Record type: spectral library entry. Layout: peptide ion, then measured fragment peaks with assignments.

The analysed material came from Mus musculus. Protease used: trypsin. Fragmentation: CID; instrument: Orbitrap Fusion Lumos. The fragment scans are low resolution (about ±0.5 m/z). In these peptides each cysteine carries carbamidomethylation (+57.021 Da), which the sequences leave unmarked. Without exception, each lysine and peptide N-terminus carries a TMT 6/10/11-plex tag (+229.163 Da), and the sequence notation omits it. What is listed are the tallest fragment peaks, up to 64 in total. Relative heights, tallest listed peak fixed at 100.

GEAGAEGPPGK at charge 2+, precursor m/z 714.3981
230.2 10
376.3 7 y1
388.3 8 a2
392.2 25
416.2 25 b2
433.3 7 y2
471.2 7
472.1 4
487.2 14 b3
530.3 20 y3
544.3 13 b4
558.3 5
564.4 7
587.1 18
613.5 7
614.3 5
615.3 30 b5
627.4 45 y4
628.5 4 y4 isotope
630.4 10
642.3 4
678.9 21
682.4 5
684.5 100 y5
685.5 7 y5 isotope
686.3 4
691.6 4
692.6 5
696.3 5
698.4 5
699.5 4
705.4 28 precursor-H2O 2+
706.6 13
707.5 8
728.3 7
744.4 67 b6
745.3 11 b6 isotope
795.4 7 y6-H2O
801.4 47 b7
802.4 7 b7 isotope
813.4 16 y6
826.7 8
835.6 18
836.3 4
873.4 4
884.5 7 y7
898.5 9 b8
941.5 18 y8
1012.5 23 y9
1013.5 4 y9 isotope
1036.5 25
1037.5 5
1052.5 5 b10
1054.4 4
1070.5 4
1141.6 4 y10
1198.6 12
1252.6 5
1253.6 5
1269.6 36
1270.7 40
1271.6 23
1272.6 20
1273.7 17
Confidence in the match: 0.99

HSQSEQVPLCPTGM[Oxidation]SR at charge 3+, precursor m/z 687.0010
371.2 11
408.4 4
432.1 5
463.9 92 b6 2+
464.8 5
478.3 9
499.3 12
500.1 4
504.5 8
513.4 100 b7 2+
514.3 4
517.9 93 y9 2+
518.7 17
539.0 5
558.2 15
561.7 8 b8 2+
562.4 6
567.4 12 y10 2+
591.3 5
597.7 11
600.5 6
606.2 5
607.1 29
613.8 5
618.5 15 b9 2+
632.9 6
635.3 4
636.4 5
638.5 5
643.3 11
651.5 5
654.6 8
655.4 14
656.6 4
657.7 7
659.3 37
664.0 84
665.5 24
666.4 8
667.3 4
669.4 19 b4
670.2 4
671.5 6
675.3 8
676.1 8
678.3 21
698.5 4 b10 2+
709.0 4
757.3 4
798.4 5 b5
808.2 4
824.3 12 y7
825.4 6 y7 isotope
836.6 7
839.3 4
910.1 35
926.4 5 b6
1025.5 55 b7
1026.5 29 b7 isotope
1027.5 8
1034.4 55 y9
1035.5 46 y9 isotope
1036.4 11
1216.5 4
Confidence in the match: 0.99

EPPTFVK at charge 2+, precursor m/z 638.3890
230.1 13
331.1 20 a1
332.1 1
359.2 55 b1
360.1 4 b1 isotope
376.2 12 y1
401.7 1
410.7 5 y5 2+
411.3 1
443.2 1
450.1 2
456.2 4 b2
459.3 88 y6 2+
460.2 2
475.3 6 y2
542.3 1
559.5 1
616.5 5
620.3 2
622.4 7 y3
623.4 2 y3 isotope
629.5 6 precursor-H2O 2+
654.4 1
705.5 2
723.4 4 y4
724.4 1 y4 isotope
760.4 2
762.5 1
801.4 4 b5
802.5 1
820.5 8 y5
821.5 2 y5 isotope
872.5 1
899.5 2
900.5 6 b6
901.5 1 b6 isotope
916.7 1
917.5 100 y6
918.5 31 y6 isotope
1028.6 2
1046.6 4
1117.6 7
1118.6 9
1119.6 4
1120.6 5
1121.6 7
1122.6 2
Confidence in the match: 0.99